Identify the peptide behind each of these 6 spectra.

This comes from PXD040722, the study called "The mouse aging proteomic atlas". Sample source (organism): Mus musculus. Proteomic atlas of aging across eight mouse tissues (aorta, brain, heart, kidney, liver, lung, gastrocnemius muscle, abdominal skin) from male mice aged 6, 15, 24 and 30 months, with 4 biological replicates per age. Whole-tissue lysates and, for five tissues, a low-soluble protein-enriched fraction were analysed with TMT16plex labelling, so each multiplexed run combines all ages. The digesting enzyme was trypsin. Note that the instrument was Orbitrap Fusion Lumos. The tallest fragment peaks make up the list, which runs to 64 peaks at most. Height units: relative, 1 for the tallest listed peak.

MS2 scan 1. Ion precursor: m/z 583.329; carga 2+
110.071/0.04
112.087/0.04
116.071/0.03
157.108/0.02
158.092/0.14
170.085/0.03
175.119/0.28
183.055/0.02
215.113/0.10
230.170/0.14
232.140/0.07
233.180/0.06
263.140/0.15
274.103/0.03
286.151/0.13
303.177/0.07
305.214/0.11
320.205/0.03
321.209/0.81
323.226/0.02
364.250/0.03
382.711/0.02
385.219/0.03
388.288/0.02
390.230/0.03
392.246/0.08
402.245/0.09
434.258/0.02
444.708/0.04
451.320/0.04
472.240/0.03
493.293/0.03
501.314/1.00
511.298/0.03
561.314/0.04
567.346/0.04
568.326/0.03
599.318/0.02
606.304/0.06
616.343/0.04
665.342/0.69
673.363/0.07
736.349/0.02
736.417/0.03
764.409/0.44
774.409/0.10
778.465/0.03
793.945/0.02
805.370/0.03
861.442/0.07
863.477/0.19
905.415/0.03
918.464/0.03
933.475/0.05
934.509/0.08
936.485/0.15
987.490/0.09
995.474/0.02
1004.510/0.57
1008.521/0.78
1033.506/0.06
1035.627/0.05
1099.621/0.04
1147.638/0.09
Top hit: (+304.21)-STGDVVAGR [confident, 99%]
Elemental formula: C42[13C]7H85N13[15N]2O17 | Calculated mass: 1164.6423 Da | Source protein: Dipeptidyl peptidase 3 (Dpp3, Q99KK7) | Position in protein: 630-638 | Taxon: Mus musculus | Observed mass: 1164.643 Da | Order taken from the database: none
Marked peaks: 175.119 y1+; 232.140 y2+; 303.177 y3+; 402.245 y4+; 501.314 y5+; 616.343 y6+; 673.363 y7+; 774.409 y8+; 392.246 b1+; 493.293 b2+; 665.342 b4+; 764.409 b5+; 863.477 b6+; 934.509 b7+; 157.108 y1-H2O+; 158.092 y1-NH3+; 215.113 y2-NH3+; 286.151 y3-NH3+; 385.219 y4-NH3+; 599.318 y6-NH3+; 364.250 a1+; 736.417 a5+; 274.103 internal TGD; 112.087 immonium R-NH3; 305.214 cleaved tag

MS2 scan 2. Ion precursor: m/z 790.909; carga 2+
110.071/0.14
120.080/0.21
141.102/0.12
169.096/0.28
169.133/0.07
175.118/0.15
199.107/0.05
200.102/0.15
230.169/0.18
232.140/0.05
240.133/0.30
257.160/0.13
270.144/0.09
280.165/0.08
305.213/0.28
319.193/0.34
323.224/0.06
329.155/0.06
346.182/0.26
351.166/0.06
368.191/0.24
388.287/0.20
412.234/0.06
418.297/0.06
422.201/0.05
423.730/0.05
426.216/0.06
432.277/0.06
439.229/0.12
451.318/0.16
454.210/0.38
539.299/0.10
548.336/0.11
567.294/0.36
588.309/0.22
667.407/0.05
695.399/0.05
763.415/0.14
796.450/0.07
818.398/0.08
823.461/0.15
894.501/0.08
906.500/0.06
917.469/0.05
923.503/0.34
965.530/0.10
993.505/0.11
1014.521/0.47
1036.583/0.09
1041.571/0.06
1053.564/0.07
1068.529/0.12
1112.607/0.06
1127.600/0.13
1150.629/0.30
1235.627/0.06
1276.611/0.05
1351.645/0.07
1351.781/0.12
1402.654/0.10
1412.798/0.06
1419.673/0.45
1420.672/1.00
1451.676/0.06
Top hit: [+304.2071]-C[+45.9877]LPVTELENGR [fairly confident, 90%]
Source protein: Complement factor H (Cfh, P06909) | Position in protein: 146-156 | Taxon: Mus musculus | Observed mass: 1579.803 Da
Marked peaks: 175.118 y1+; 232.140 y2+; 346.182 y3+; 588.309 y5+; 818.398 y7+; 917.469 y8+; 1014.521 y9+; 1127.600 y10+; 454.210 b1+; 567.294 b2+; 763.415 b4+; 993.505 b6+; 1235.627 b8+; 329.155 y3-NH3+; 426.216 a1+; 539.299 a2+; 305.213 cleaved tag

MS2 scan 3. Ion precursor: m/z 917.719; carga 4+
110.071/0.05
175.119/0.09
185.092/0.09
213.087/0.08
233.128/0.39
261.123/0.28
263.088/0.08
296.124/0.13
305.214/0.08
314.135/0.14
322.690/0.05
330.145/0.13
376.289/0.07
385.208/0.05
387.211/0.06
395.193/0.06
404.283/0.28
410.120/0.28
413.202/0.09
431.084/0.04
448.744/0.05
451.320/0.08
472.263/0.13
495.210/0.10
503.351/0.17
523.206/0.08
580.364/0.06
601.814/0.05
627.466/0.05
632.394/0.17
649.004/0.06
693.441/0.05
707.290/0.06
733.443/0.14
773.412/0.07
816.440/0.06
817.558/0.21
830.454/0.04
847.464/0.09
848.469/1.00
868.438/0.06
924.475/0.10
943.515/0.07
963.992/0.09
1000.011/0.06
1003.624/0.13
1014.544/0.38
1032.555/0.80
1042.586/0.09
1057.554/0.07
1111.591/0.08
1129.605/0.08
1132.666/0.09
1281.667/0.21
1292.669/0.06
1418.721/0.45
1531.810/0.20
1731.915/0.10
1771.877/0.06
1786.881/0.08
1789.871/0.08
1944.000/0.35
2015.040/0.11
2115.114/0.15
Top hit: [+304.2071]-VVETDPSPYC[+45.9877]IVAPDTVIHC[+45.9877]EGEPIK[+304.2071]R [fairly confident, 90%]
Source protein: Transitional endoplasmic reticulum ATPase (Vcp, Q01853) | Position in protein: 165-191 | Taxon: Mus musculus | Observed mass: 3666.847 Da
Marked peaks: 175.119 y1+; 817.558 y4+; 1003.624 y6+; 1132.666 y7+; 1281.667 y8+; 1418.721 y9+; 1531.810 y10+; 1731.915 y12+; 1944.000 y14+; 2015.040 y15+; 1057.554 y16++; 404.283 b1+; 503.351 b2+; 632.394 b3+; 733.443 b4+; 848.469 b5+; 1032.555 b7+; 1129.605 b8+; 1292.669 b9+; 963.992 y14-NH3++; 830.454 b5-H2O+; 1014.544 b7-H2O+; 1111.591 b8-H2O+; 376.289 a1+; 185.092 internal PS; 213.087 internal DP; 233.128 internal PY-CO; 261.123 internal PY; 263.088 internal C[+45.9877]I; 296.124 internal TDP-H2O; 314.135 internal TDP; 410.120 internal PYC[+45.9877]; 413.202 internal PDTV; 523.206 internal PYC[+45.9877]I; 707.290 internal PSPYC[+45.9877]I; 110.071 immonium H; 305.214 cleaved tag

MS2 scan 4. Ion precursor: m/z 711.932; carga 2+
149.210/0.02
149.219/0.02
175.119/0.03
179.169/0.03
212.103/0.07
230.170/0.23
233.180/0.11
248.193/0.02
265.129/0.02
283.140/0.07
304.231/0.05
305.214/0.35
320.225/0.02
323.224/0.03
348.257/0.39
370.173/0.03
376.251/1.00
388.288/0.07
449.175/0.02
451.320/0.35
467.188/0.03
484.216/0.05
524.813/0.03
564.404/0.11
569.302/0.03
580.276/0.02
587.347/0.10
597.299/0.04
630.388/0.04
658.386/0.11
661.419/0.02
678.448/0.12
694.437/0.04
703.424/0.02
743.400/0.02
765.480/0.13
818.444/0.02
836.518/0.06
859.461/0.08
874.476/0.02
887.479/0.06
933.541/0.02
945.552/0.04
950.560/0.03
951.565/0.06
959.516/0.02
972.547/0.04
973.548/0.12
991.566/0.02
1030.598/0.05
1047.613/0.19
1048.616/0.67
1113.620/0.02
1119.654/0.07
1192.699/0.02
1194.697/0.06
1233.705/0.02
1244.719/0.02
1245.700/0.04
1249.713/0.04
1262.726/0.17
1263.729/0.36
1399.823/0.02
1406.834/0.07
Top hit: (+304.21)-APNASNLK(+304.21) [confident, 99%]
Elemental formula: C50[13C]14H109N13[15N]4O18 | Calculated mass: 1421.8488 Da | Source protein: Nuclear factor NF-kappa-B p105 subunit (Nfkb1, P25799) | Position in protein: 242-249 | Taxon: Mus musculus | Observed mass: 1421.849 Da | Order taken from the database: none
Marked peaks: 451.320 y1+; 564.404 y2+; 678.448 y3+; 765.480 y4+; 836.518 y5+; 950.560 y6+; 1047.613 y7+; 376.251 b1+; 587.347 b3+; 658.386 b4+; 859.461 b6+; 972.547 b7+; 661.419 y3-NH3+; 933.541 y6-NH3+; 348.257 a1+; 630.388 a4+; 703.424 prec-NH3++; 212.103 internal PN; 283.140 internal PNA; 370.173 internal PNAS; 484.216 internal PNASN; 597.299 internal PNASNL; 305.214 cleaved tag

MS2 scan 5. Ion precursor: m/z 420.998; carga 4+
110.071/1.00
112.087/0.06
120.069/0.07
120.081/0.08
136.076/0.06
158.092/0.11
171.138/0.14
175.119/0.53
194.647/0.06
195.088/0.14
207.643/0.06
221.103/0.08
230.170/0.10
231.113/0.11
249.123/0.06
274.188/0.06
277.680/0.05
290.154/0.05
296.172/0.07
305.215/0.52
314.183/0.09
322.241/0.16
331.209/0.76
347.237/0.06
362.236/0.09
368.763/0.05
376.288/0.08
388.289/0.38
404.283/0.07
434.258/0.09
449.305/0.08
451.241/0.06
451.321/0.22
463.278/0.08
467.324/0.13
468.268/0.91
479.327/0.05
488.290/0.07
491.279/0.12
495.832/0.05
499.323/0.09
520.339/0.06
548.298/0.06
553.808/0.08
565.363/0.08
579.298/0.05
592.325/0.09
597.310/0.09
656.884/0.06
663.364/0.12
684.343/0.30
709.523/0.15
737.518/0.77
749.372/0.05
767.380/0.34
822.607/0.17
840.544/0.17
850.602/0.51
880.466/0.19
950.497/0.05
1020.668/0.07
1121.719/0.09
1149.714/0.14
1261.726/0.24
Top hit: (+304.21)-K(+304.21)LM(+15.99)SEHGVR [confident, 99%]
Elemental formula: C60[13C]14H127N17[15N]4O20S | Calculated mass: 1679.9638 Da | Source protein: Succinate--CoA ligase [GDP-forming] subunit beta, mitochondrial (Suclg2, Q9Z2I8) | Position in protein: 48-56 | Taxon: Mus musculus | Observed mass: 1679.963 Da | Order taken from the database: none
Marked peaks: 175.119 y1+; 274.188 y2+; 331.209 y3+; 468.268 y4+; 597.310 y5+; 684.343 y6+; 737.518 b1+; 850.602 b2+; 499.323 b3++; 158.092 y1-NH3+; 314.183 y3-NH3+; 451.241 y4-NH3+; 579.298 y5-H2O+; 290.154 y5-H2O++; 767.380 y7-CH4SO+; 880.466 y8-CH4SO+; 1020.668 b4-CH4SO+; 1149.714 b5-CH4SO+; 709.523 a1+; 822.607 a2+; 195.088 internal HG; 110.071 immonium H; 112.087 immonium R-NH3; 305.215 cleaved tag

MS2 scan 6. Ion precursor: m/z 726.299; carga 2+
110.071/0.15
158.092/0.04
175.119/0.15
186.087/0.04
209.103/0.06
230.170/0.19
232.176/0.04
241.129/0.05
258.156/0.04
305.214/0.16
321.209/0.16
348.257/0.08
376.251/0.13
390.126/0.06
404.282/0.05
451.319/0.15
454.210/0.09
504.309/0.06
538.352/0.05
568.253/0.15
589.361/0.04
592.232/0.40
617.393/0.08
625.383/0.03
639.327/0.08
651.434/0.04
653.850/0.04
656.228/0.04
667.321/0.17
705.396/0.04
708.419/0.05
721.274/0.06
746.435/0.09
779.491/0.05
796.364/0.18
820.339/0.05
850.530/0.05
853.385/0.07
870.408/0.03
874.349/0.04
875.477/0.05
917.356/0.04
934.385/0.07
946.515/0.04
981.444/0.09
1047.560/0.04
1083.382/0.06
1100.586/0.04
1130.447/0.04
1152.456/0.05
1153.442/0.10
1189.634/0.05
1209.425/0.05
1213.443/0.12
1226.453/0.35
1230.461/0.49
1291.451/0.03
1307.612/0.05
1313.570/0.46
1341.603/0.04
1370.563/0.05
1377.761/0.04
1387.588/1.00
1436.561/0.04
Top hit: [+304.2071]-C[+45.9877]NVEGQC[+45.9877]M[+15.9949]R [fairly confident, 90%]
Source protein: Cadherin-16 (Cdh16, O88338) | Position in protein: 766-774 | Taxon: Mus musculus | Observed mass: 1450.583 Da
Marked peaks: 175.119 y1+; 656.228 y5+; 454.210 b1+; 568.253 b2+; 667.321 b3+; 796.364 b4+; 853.385 b5+; 981.444 b6+; 1130.447 b7+; 158.092 y1-NH3+; 258.156 y2-CH4SO+; 592.232 y5-CH4SO+; 721.274 y6-CH4SO+; 820.339 y7-CH4SO+; 934.385 y8-CH4SO+; 639.327 a3+; 305.214 cleaved tag